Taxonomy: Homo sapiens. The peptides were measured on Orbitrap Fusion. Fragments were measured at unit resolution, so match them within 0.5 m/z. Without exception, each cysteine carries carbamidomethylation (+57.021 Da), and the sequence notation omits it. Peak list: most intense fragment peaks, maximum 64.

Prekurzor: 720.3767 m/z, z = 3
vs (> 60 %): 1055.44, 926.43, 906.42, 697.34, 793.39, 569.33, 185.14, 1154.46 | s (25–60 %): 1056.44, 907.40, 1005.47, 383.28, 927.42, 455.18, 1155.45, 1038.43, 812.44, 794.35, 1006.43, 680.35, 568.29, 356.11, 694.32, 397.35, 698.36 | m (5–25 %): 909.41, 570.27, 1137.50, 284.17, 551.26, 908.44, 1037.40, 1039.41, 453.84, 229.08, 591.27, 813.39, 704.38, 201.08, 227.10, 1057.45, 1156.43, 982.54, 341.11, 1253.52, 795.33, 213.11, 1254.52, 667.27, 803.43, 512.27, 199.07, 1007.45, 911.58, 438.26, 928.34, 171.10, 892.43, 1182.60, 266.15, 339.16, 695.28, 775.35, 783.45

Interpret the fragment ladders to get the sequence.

The precursor m/z of 720.3767 at charge 3+ translates to a neutral mass of 2158.108 Da.

From a start of water plus a proton (19.018), the y ions read from the C-terminal end:
y ion 185.14: +166.12 = a gap of unknown composition
y ion 284.17: +99.03 = V
y ion 383.28: +99.11 = V
y ion 512.27: +128.99 = E
y ion 569.33: +57.06 = G
y ion 697.34: +128.01 = K/Q
y ion 812.44: +115.10 = D
y ion 926.43: +113.99 = N
y ion 1055.44: +129.01 = E
y ion 1154.46: +99.02 = V
y ion 1253.52: +99.06 = V
Last y ion to MH+: 905.60 = a gap of unknown composition

For the b series, read from the N-terminus and start from a proton (1.007):
b ion 339.16: +338.15 = a gap of unknown composition
b ion 694.32: +355.16 = a gap of unknown composition
b ion 793.39: +99.07 = V
b ion 906.42: +113.03 = L/I
b ion 1005.47: +99.05 = V

So far the sequence reads [338.15 Da][355.16 Da]VLVVEND(K/Q)GEVV[166.12 Da], with masses in place of the unread parts. Any L could be I.

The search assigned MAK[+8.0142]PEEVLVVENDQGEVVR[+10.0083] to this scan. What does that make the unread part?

MAK[+8.0142] weighs 338.187, for the gap of 338.15.
PEE weighs 355.138, for the gap of 355.16.
R[+10.0083] weighs 166.109, for the gap of 166.12.
Its calculated mass is 2158.106 Da, and the precursor gives 2158.108.

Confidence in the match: confident
Annotation: 185.14 [y1]; 266.15 [y2-18]; 284.17 [y2]; 339.16 [b3]; 383.28 [y3]; 397.35 [b7(2+)]; 453.84 [b8(2+)]; 512.27 [y4]; 551.26 [y5-18]; 569.33 [y5]; 570.27 [y5+i]; 680.35 [y6-17]; 694.32 [b6]; 695.28 [b6+i]; 697.34 [y6]; 698.36 [y6+i]; 775.35 [b7-18]; 793.39 [b7]; 794.35 [b7+i]; 812.44 [y7]; 813.39 [y7+i]; 906.42 [b8]; 907.40 [b8+i]; 909.41 [y8-17]; 926.43 [y8]; 927.42 [y8+i]; 1005.47 [b9]; 1006.43 [b9+i]; 1055.44 [y9]; 1056.44 [y9+i]; 1137.50 [y10-17]; 1154.46 [y10]; 1155.45 [y10+i]; 1253.52 [y11]; 1254.52 [y11+i]